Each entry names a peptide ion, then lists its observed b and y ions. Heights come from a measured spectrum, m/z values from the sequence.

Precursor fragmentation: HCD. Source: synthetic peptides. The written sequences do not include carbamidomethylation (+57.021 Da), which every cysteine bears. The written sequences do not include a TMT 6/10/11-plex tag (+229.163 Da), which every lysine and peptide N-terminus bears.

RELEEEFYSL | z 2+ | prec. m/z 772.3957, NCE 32
(132.102,100) y1; (219.134,440) y2; (382.197,80) y3; (386.271,40) b1; (443.745,160) b5(2+); (508.267,710) b6(2+); (515.314,30) b2; (581.801,1000) b7(2+); (628.398,20) b3; (663.332,770) b8(2+);
(706.848,480) b9(2+); (757.441,70) b4; (886.483,50) b5; (1015.526,230) b6; (1162.594,230) b7; (1325.657,100) b8; (1412.690,20) b9

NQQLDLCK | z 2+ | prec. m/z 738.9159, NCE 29
(344.213,200) b1; (376.276,200) y1; (472.272,200) b2; (536.306,200) y2; (600.330,200) b3; (649.390,1000) y3; (713.414,200) b4; (764.417,400) y4; (828.441,1000) b5; (877.501,200) y5

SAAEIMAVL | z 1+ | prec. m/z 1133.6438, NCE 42
(317.202,270) b1; (388.239,370) b2; (459.276,500) b3; (588.319,1000) b4; (701.403,260) b5; (832.444,100) b6; (903.481,20) b7

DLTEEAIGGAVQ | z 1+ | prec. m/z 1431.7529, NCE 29
(147.076,20) y1; (246.145,20) y2; (345.197,140) b1; (431.225,20) y5; (458.281,120) b2; (559.329,140) b3; (615.346,10) y7; (688.371,250) b4; (817.414,570) b5; (888.451,1000) b6;
(1001.535,970) b7; (1058.557,300) b8; (1115.578,280) b9; (1186.615,570) b10; (1285.684,480) b11

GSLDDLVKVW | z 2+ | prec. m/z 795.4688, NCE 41
(205.097,10) y1; (287.192,80) b1; (374.224,130) b2; (487.308,60) b3; (602.335,310) b4; (643.890,290) b8(2+); (661.423,170) y3; (693.424,50) b9(2+); (717.362,1000) b5; (760.492,70) y4;
(830.446,380) b6; (873.576,80) y5; (929.514,250) b7; (988.603,50) y6; (1103.630,30) y7; (1303.746,10) y9

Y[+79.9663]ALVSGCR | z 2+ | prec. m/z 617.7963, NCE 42
(175.119,1000) y1; (335.150,90) y2; (392.171,170) y3; (473.200,340) b1; (479.203,280) y4; (544.237,480) b2; (657.321,680) b3; (691.356,90) y6; (756.389,270) b4; (762.393,180) y7;
(843.422,60) b5; (900.443,60) b6; (1060.474,70) b7

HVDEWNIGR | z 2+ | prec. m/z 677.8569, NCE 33
(175.119,520) y1; (232.140,120) y2; (345.224,90) y3; (355.687,70) b4(2+); (367.229,740) b1; (448.727,160) b5(2+); (459.267,50) y4; (466.298,250) b2; (505.748,400) b6(2+); (562.290,60) b7(2+);
(581.324,930) b3; (645.347,740) y5; (710.367,450) b4; (774.389,1000) y6; (889.416,340) y7; (896.446,130) b5; (988.485,420) y8; (1010.489,300) b6; (1123.573,40) b7